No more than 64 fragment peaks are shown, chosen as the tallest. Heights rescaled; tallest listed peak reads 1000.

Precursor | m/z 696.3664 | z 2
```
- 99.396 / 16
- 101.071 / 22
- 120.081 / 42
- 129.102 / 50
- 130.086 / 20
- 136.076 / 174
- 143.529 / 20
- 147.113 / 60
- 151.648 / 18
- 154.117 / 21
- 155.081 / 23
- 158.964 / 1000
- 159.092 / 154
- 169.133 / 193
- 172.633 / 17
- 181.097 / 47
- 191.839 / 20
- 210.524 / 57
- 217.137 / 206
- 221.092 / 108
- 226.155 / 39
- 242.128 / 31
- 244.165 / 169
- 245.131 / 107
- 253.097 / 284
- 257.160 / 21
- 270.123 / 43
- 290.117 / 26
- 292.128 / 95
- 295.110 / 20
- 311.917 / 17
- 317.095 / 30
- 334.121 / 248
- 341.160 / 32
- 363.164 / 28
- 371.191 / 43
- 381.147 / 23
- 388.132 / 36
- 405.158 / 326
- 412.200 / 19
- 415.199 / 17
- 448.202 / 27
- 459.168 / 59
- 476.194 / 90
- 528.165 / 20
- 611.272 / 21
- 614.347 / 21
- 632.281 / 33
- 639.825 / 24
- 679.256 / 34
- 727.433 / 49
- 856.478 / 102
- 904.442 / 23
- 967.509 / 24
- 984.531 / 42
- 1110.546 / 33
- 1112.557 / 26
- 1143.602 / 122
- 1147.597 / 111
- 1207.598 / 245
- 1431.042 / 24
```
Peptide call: LMYQELQELPK (0.99)
Molecular formula: C63H102N14O19S
Calculated monoisotopic mass: 1390.7166 Da
Share of listed intensity explained: 25%
Backbone bonds with an ion: 8 of 10
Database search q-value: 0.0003
Protein's organism: Nitrososphaera viennensis
Neutral mass: 1390.718 Da
Annotated peaks: 101.071 immonium Q; 129.102 y1-H2O+; 130.086 y1-NH3+; 136.076 immonium Y; 147.113 y1+; 217.137 a2+; 226.155 y2-H2O+; 244.165 y2+; 245.131 b2+; 371.191 internal-QEL; 614.347 y5+; 639.825 y10++; 727.433 y6+; 856.478 y7+; 967.509 y8-NH3+; 984.531 y8+; 1147.597 y9+

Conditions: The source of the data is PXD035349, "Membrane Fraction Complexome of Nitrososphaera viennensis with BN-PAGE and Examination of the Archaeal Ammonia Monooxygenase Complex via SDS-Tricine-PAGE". Organism: Nitrososphaera viennensis EN76. Sample conditions: strain: EN76; material: membrane fraction; medium: freshwater medium with ammonium chloride and pyruvate; setting: continuous bioreactor culture; extract: n-dodecyl-beta-D-maltoside solubilised membrane proteins, gel bands. Proteolysis was carried out with trypsin. The mass spectrometer was Q Exactive HF. The software merged each recognised isotope cluster into one peak at charge 1.